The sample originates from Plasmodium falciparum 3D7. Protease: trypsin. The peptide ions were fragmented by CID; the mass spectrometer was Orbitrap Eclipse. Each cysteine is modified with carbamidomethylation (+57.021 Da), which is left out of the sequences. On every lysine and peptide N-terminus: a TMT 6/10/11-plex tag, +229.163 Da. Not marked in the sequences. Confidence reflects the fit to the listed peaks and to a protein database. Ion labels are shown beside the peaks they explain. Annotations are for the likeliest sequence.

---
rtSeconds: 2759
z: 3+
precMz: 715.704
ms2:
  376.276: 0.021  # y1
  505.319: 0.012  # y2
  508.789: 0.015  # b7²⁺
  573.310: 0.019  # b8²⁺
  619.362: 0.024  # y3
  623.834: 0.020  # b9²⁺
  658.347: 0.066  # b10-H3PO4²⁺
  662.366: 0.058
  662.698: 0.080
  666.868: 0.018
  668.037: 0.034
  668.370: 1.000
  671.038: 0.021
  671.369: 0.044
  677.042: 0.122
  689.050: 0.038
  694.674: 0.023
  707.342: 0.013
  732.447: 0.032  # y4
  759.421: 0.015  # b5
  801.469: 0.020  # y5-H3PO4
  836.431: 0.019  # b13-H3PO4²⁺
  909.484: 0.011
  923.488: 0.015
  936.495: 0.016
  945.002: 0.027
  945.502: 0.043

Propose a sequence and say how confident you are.
#1 TNNSITRETS(+79.97)LNEK (0.98)

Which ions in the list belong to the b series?
b5, b7, b8 and b9.